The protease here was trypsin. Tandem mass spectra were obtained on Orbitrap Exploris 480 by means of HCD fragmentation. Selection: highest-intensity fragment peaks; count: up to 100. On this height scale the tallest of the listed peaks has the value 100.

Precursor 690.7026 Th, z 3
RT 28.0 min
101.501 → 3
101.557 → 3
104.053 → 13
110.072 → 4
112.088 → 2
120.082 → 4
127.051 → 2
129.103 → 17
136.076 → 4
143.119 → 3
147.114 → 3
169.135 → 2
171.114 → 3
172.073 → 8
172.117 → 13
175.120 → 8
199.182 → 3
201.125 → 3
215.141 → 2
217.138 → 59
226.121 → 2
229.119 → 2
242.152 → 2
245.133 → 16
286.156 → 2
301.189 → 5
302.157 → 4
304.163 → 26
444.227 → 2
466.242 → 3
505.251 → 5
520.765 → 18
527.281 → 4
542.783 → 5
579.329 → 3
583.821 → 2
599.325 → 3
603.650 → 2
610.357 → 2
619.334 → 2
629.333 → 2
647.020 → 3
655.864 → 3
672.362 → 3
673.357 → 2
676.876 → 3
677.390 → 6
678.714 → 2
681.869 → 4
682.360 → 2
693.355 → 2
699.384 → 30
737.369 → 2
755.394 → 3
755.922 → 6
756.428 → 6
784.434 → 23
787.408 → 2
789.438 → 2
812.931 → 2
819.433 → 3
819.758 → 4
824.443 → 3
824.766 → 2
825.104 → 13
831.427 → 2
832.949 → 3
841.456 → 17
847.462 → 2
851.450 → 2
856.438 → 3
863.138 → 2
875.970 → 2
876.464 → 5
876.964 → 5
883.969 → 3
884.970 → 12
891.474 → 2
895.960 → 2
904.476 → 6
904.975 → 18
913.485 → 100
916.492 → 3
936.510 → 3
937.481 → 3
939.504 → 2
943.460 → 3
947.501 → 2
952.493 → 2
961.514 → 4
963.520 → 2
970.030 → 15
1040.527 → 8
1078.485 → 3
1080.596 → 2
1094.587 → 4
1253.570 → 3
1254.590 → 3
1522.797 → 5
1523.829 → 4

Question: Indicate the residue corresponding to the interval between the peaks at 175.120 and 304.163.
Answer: gap=129.043; residue=glutamate (E); residue mass=129.043

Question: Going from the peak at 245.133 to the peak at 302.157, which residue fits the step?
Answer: The observed gap, 57.024, agrees with the residue mass of glycine (G), 57.021.

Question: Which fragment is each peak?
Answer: 104.053 (imm M), 110.072 (imm H), 112.088 (imm R-NH3), 143.119 (int. LG-CO), 171.114 (int. LG), 172.073 (int. NG), 175.120 (y1), 201.125 (int. IS), 215.141 (int. TI), 217.138 (a2), 245.133 (b2), 286.156 (y2-H2O), 302.157 (b3), 304.163 (y2), 542.783 (y9^2), 599.325 (y10^2), 647.020 (y18^3), 655.864 (y11^2), 699.384 (y12^2), 755.922 (y13^2), 756.428 (y13^2+i), 784.434 (y14^2), 832.949 (y15-NH3^2), 841.456 (y15^2), 856.438 (b9-NH3), 875.970 (y16-H2O^2), 876.464 (y16-NH3^2), 876.964 (y16-NH3^2+i), 883.969 (b17^2), 884.970 (y16^2), 904.476 (y17-H2O^2), 904.975 (y17-NH3^2), 913.485 (y17^2), 947.501 (y8), 961.514 (y18-NH3^2), 970.030 (y18^2)

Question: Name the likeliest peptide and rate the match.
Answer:
1. MLGSNGISLLHTITGRDER (firm, 99%)